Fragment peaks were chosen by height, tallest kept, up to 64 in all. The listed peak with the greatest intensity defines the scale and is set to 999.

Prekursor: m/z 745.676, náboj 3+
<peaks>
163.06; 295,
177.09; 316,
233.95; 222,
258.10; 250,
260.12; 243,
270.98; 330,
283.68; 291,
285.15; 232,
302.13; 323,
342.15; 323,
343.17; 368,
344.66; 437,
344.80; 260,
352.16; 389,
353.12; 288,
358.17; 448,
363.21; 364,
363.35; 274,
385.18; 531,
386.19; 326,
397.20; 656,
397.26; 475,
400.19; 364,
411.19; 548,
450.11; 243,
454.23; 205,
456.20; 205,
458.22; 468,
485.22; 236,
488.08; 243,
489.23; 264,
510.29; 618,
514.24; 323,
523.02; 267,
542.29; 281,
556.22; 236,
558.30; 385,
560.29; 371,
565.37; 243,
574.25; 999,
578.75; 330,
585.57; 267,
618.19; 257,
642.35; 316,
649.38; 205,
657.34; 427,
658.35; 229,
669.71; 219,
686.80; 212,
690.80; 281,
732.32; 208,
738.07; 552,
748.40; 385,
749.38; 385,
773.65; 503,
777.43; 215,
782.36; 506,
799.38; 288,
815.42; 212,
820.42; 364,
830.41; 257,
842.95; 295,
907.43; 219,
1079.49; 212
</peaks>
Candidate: YHTTAPQLDEDGSYFLYSK, fairly high
Mods: none
Identified fragments: 574.25 = b5, 397.20 = y3, 510.29 = y4, 657.34 = y5, 400.19 = b7(2+), 820.42 = y6, 578.75 = b10(2+), 514.24 = b9(2+), 799.38 = b7, 1079.49 = y9, 454.23 = y7(2+)

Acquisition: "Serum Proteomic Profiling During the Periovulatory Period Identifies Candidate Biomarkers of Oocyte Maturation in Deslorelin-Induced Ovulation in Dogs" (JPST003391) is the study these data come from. The sample: organism: Canis lupus familiaris; material: serum; health: anestrus female, estrus induced; treatment: deslorelin implant; dose: 4.7 mg subcutaneous; method: nanoLC-MS/MS, Q-TOF impact II, positive mode, label-free. The protease used was trypsin.